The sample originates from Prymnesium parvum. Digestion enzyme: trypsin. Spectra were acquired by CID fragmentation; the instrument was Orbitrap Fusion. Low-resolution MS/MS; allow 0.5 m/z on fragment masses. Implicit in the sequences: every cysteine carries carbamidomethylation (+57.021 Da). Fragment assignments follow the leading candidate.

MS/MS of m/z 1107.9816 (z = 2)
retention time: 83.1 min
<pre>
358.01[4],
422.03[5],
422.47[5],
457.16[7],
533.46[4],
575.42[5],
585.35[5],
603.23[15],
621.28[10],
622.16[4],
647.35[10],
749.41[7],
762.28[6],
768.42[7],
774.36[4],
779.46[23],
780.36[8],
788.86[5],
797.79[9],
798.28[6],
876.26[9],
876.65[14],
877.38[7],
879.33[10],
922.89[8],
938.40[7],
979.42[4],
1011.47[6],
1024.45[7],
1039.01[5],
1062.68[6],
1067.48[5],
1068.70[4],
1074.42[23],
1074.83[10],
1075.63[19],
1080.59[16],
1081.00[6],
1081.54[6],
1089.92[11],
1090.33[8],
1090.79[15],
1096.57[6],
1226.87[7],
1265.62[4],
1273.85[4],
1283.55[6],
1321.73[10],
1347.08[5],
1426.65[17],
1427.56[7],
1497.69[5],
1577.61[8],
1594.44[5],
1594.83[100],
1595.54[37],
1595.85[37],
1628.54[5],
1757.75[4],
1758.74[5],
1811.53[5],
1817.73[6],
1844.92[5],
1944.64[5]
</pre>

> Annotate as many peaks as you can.
533.46 = y4, 647.35 = y5 +N, 762.28 = y6 +D, 876.65 = y8 +GG, 1080.59 = y10 +GF, 1426.65 = y14, 1497.69 = y15 +A, 749.41 = y15^2, 1594.83 = y16 +P, 797.79 = y16^2, 1757.75 = y17 +Y, 879.33 = y17^2, 1844.92 = y18 +S, 922.89 = y18^2, 979.42 = y19^2 +L, 621.28 = b5, 1062.68 = y10-H2O, 1265.62 = y12-NH3, 1577.61 = y16-NH3, 603.23 = b5-H2O, 1321.73 = b13-H2O, 622.16 = b5 iso1, 1427.56 = y14 iso1, 1758.74 = y17 iso1

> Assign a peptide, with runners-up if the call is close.
EQLSYPAGSSDGFGGDNFNPR
Certainty: 99%

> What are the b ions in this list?
b5.

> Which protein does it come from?
ENTH domain-containing protein (AB1Y20_023036, A0AB34JD78), residues 172 to 192.

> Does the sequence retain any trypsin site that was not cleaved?
Missed sites: 0.